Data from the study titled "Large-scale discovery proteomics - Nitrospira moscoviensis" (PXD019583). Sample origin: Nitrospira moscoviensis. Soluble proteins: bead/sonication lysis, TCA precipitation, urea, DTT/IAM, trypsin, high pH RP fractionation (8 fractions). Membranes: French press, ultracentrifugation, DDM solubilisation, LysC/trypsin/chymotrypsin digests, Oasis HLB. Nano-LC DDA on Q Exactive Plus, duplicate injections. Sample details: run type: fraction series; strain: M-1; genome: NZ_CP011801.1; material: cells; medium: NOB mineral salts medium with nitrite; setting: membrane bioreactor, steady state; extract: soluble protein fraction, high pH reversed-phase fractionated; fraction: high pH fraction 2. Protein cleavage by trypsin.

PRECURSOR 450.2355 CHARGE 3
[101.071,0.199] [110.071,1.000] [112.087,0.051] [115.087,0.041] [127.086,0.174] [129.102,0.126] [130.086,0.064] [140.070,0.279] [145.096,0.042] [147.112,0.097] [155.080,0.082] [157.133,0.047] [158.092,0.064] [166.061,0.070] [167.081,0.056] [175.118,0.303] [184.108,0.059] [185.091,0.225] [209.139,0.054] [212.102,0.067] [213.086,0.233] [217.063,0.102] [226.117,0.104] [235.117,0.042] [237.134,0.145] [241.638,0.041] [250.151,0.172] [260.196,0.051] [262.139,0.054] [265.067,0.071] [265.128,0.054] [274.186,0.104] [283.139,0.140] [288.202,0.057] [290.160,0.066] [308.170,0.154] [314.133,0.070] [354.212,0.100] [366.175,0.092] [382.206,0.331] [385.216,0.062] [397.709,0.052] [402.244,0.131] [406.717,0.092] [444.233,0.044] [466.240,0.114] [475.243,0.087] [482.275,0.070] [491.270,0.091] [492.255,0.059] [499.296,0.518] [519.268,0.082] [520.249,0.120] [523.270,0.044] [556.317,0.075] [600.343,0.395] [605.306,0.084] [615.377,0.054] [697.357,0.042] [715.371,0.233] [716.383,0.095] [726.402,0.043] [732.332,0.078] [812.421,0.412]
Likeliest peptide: QTAVHPDTPQVR (prob. 0.99)
Modifications: none; Chemical formula: C57H93N19O19; Calculated mass: 1347.6895 Da; Error: -3.6 ppm; Bond coverage: 8 of 11; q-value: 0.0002; Residues the ladder does not order: Q1-V4
Fragment matches: 101.071: a(1) | 110.071: imm(H) | 112.087: imm(R-NH3) | 158.092: y(1)-NH3 | 175.118: y(1) | 209.139: int(VH-CO) | 212.102: b(2)-H2O | 213.086: b(2)-NH3 | 226.117: int(PQ) | 235.117: int(HP) | 237.134: int(VH) | 241.638: y(4)-NH3²⁺ | 250.151: y(4)²⁺ | 274.186: y(2) | 283.139: b(3)-H2O | 308.170: int(AVH) | 314.133: int(PDT) | 366.175: b(7)-H2O²⁺ | 382.206: b(4)-H2O | 385.216: y(3)-NH3 | 397.709: y(7)-H2O²⁺ | 402.244: y(3) | 406.717: y(7)²⁺ | 444.233: parent-H2O³⁺ | 466.240: y(8)-H2O²⁺ | 475.243: y(8)²⁺ | 482.275: y(4)-NH3 | 499.296: y(4) | 519.268: b(5)-H2O | 520.249: b(5)-NH3 | 600.343: y(5) | 697.357: y(6)-H2O | 715.371: y(6) | 732.332: b(7)-NH3 | 812.421: y(7)